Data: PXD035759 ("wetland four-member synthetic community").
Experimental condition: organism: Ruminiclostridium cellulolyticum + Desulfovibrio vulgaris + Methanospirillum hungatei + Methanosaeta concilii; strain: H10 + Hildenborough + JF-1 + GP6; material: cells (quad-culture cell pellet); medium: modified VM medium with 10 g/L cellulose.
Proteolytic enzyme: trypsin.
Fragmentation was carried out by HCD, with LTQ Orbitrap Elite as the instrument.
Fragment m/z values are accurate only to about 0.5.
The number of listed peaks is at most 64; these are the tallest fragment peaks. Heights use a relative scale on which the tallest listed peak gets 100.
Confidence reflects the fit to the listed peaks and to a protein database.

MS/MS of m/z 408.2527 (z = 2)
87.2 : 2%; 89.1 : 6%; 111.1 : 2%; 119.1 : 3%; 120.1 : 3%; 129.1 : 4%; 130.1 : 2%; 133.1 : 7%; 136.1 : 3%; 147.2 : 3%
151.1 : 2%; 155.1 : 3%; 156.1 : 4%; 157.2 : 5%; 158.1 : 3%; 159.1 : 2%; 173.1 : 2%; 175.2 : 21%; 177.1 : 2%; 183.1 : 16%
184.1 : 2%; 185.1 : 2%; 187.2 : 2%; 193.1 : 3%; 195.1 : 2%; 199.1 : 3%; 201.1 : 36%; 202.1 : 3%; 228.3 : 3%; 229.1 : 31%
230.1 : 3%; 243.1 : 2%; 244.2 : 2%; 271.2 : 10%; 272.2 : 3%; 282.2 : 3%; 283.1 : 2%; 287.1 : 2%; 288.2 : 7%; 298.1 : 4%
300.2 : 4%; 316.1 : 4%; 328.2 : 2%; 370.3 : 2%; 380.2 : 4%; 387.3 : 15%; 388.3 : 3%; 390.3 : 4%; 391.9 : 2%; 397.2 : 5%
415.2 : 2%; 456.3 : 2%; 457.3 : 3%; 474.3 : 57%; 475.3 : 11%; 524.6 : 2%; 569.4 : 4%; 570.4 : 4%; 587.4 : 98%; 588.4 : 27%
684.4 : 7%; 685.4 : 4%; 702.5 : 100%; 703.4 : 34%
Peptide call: IDLSVLR 99%
PTMs: none
Mass error: -0.5 ppm
Explained intensity: 77%
Bonds covered: 6 of 6
From protein: Transcription antitermination protein NusB (nusB, B8I3B0)
Organism: Ruminiclostridium cellulolyticum
Precursor neutral mass: 814.491 Da
Stretches of unproven order: none
Marked peaks: 702.5 (y6); 587.4 (y5); 474.3 (y4); 201.1 (a2); 703.4 (y6 iso1); 229.1 (b2); 588.4 (y5 iso1); 175.2 (y1); 387.3 (y3); 475.3 (y4 iso1); 271.2 (y2-NH3); 684.4 (y6-H2O); 288.2 (y2); 157.2 (y1-H2O); 570.4 (y5-NH3); 569.4 (y5-H2O); 388.3 (y3 iso1); 457.3 (y4-NH3); 370.3 (y3-NH3); 456.3 (y4-H2O)